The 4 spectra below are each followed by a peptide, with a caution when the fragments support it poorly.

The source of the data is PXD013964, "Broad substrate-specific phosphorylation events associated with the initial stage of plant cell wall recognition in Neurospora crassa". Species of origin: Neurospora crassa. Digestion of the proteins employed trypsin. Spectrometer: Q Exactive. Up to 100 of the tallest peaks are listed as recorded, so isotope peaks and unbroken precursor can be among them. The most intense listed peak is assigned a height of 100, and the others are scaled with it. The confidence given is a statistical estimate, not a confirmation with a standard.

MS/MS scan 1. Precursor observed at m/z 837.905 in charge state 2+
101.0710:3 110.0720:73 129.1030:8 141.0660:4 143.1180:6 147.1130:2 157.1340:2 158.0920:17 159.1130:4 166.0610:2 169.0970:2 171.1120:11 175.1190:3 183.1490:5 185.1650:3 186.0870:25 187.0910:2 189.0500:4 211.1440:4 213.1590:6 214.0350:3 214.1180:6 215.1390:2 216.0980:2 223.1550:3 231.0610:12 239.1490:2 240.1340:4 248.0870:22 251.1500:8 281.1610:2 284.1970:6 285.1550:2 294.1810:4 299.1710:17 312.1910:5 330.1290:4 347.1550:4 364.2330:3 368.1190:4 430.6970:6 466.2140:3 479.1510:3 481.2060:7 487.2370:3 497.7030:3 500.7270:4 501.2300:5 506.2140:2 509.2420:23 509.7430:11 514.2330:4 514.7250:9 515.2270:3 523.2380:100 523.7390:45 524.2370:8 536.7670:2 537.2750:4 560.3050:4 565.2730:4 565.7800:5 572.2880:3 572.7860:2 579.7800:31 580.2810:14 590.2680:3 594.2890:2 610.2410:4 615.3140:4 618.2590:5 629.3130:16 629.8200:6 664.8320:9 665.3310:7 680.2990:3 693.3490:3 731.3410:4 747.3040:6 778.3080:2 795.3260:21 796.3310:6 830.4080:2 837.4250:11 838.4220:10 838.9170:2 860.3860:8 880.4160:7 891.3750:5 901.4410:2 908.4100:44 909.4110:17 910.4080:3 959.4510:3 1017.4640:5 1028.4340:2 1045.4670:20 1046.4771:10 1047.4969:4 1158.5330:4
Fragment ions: 248.0870 y2, 347.1550 y3, 186.0870 b2, 299.1710 b3, 565.2730 b5, 680.2990 b6, 795.3260 b7, 908.4100 b8, 1045.4670 b9, 523.2380 b9 2+, 579.7800 b10 2+, 629.3130 b11 2+, 664.8320 b12 2+, 231.0610 y2-NH3, 330.1290 y3-NH3, 281.1610 b3-H2O, 891.3750 b8-NH3, 1028.4340 b9-NH3, 514.2330 b9-H2O 2+, 514.7250 b9-NH3 2+, 158.0920 a2, 537.2750 a5, 880.4160 a8, 143.1180 int(VA-CO), 171.1120 int(VA), 185.1650 int(IV-CO), 213.1590 int(IV), 214.1180 int(VN), 223.1550 int(IH-CO), 251.1500 int(IH), 284.1970 int(IVA), 285.1550 int(AVN), 364.2330 int(IHI), 368.1190 int(HDD), 481.2060 int(HDDI), 110.0720 immonium H, 187.0910 b2 iso1, 515.2270 b9-NH3 2+ iso1, 523.7390 b9 2+ iso1, 524.2370 b9 2+ iso2, 580.2810 b10 2+ iso1, 629.8200 b11 2+ iso1, 665.3310 b12 2+ iso1, 796.3310 b7 iso1, 909.4110 b8 iso1, 910.4080 b8 iso2, 1046.4771 b9 iso1
Suggested sequence: NAIEHDDIHIVAVND (secure)
Modified residues: none
Precursor neutral mass: 1673.795 Da

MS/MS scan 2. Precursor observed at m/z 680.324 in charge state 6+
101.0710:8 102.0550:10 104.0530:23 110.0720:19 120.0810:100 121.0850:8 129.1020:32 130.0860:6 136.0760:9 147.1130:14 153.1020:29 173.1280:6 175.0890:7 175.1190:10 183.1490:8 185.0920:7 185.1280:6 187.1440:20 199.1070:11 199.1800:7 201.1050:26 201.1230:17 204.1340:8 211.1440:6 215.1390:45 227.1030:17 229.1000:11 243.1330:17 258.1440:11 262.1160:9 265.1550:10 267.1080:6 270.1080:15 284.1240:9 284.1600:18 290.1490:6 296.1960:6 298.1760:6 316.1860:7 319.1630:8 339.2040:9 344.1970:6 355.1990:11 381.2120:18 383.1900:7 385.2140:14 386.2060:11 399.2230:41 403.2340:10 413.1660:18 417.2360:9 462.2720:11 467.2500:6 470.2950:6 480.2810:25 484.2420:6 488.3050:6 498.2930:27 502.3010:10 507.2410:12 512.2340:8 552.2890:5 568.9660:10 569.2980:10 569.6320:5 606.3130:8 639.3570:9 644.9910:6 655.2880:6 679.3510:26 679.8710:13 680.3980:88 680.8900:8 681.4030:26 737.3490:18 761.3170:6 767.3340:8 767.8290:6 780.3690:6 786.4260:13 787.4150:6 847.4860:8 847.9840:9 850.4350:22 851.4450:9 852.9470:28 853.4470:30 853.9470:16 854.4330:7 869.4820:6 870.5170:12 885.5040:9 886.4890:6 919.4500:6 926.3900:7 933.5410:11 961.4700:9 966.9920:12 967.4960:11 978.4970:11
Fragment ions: 147.1130 y1, 403.2340 y3, 502.3010 y4, 639.3570 y5, 786.4260 y6, 885.5040 y7, 852.9470 y14 2+, 568.9660 y14 3+, 966.9920 y16 2+, 644.9910 y16 3+, 243.1330 b2, 655.2880 b6, 129.1020 y1-H2O, 130.0860 y1-NH3, 258.1440 y2-NH3, 386.2060 y3-NH3, 215.1390 a2, 284.1240 int(PEG), 413.1660 int(EPEG), 512.2340 int(PEGEV), 101.0710 immonium Q, 102.0550 immonium E, 104.0530 immonium M, 110.0720 immonium H, 120.0810 immonium F, 121.0850 immonium F iso1, 569.2980 y14 3+ iso1, 569.6320 y14 3+ iso2, 853.4470 y14 2+ iso1, 853.9470 y14 2+ iso2, 967.4960 y16 2+ iso1
Suggested sequence: IEPEGEVFNPNEHEATFMAPMPDKEHNVVFHVQQK as its M+2 isotope (uncertain); or IEPEGEVFN(+0.98)PNEHEATFMAPMPDKEHNVVFHVQQK as its M+1 isotope (outside chance); or IEPEGEVFNPN(+0.98)EHEATFMAPMPDKEHNVVFHVQQK as its M+1 isotope (outside chance)
Precursor neutral mass: 4075.900 Da (M+2 peak)

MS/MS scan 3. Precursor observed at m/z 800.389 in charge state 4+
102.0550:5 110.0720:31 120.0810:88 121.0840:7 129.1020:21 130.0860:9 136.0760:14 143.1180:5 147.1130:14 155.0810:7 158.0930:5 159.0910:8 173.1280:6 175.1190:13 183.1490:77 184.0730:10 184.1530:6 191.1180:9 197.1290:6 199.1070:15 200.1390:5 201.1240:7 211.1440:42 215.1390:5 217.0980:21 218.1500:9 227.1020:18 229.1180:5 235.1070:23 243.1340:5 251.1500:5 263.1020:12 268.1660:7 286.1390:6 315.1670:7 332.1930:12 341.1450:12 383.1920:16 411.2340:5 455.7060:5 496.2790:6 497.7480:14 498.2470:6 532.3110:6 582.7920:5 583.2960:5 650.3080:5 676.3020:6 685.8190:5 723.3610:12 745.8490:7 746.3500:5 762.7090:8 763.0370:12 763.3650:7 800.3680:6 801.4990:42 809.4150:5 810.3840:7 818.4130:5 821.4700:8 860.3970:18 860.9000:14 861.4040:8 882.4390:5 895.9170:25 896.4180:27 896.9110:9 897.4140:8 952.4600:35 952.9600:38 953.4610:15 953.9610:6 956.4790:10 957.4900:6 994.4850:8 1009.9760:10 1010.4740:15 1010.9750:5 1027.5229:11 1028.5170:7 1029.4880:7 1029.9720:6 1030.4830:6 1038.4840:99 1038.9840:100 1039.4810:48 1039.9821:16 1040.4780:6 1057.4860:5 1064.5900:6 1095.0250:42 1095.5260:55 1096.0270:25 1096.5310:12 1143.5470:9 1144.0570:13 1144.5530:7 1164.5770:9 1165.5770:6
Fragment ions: 147.1130 y1, 218.1500 y2, 332.1930 y3, 532.3110 y5, 809.4150 y7, 956.4790 y8, 1027.5229 y9, 1164.5770 y10, 582.7920 y10 2+, 882.4390 y16 2+, 263.1020 b2, 129.1020 y1-H2O, 130.0860 y1-NH3, 200.1390 y2-H2O, 201.1240 y2-NH3, 315.1670 y3-NH3, 235.1070 a2, 341.1450 int(PEN), 676.3020 int(PENPTH), 102.0550 immonium E, 110.0720 immonium H, 120.0810 immonium F, 136.0760 immonium Y, 121.0840 immonium F iso1, 583.2960 y10 2+ iso1, 957.4900 y8 iso1, 1165.5770 y10 iso1
Suggested sequence: FDPENPTHFSFLEAATNLHAFNYSINAK as its M+3 isotope (probable)
Modified residues: none
Precursor neutral mass: 3197.527 Da (M+3 peak)

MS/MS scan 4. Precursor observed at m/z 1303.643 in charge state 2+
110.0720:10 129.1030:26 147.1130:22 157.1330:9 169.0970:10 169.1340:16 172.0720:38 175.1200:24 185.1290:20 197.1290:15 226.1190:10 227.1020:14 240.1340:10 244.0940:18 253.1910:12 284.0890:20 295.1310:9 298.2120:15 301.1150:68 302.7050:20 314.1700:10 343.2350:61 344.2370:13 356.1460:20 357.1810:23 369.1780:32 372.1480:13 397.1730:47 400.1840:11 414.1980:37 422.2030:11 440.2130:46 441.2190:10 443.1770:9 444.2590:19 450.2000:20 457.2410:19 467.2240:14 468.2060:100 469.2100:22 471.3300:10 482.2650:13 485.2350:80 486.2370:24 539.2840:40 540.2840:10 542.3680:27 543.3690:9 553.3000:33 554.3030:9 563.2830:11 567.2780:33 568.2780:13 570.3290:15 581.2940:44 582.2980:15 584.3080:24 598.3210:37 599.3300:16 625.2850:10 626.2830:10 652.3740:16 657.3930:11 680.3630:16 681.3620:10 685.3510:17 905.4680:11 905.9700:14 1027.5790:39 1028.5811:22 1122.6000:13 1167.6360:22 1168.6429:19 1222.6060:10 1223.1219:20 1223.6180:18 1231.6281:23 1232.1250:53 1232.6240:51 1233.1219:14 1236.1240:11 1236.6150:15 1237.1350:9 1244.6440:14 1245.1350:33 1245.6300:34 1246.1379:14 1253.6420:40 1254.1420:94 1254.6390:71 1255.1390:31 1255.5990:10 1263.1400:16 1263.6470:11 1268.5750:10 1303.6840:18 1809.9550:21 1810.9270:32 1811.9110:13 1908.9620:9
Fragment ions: 147.1130 y1, 343.2350 y3, 471.3300 y4, 542.3680 y5, 657.3930 y6, 1027.5790 y10, 172.0720 b2, 301.1150 b3, 414.1980 b4, 485.2350 b5, 598.3210 b6, 129.1030 y1-H2O, 1167.6360 y12-H3PO4, 284.0890 b3-NH3, 397.1730 b4-NH3, 467.2240 b5-H2O, 468.2060 b5-NH3, 581.2940 b6-NH3, 680.3630 b7-NH3, 905.4680 b9-H2O, 457.2410 a5, 570.3290 a6, 157.1330 int(LA-CO), 169.1340 int(VP-CO), 185.1290 int(LA), 197.1290 int(VP), 227.1020 int(PE), 244.0940 int(NE), 298.2120 int(LAI), 314.1700 int(ELA), 356.1460 int(PEE), 443.1770 int(PEES), 344.2370 y3 iso1, 469.2100 b5-NH3 iso1, 486.2370 b5 iso1, 543.3690 y5 iso1, 582.2980 b6-NH3 iso1, 599.3300 b6 iso1, 681.3620 b7-NH3 iso1, 1028.5811 y10 iso1, 1168.6429 y12-H3PO4 iso1
Suggested sequence: GNELAIVPEESSIAS(+79.97)PSSVDAKPVK as its M+2 isotope (probable)
Modified residues: phosphorylation on S15
Precursor neutral mass: 2605.271 Da (M+2 peak)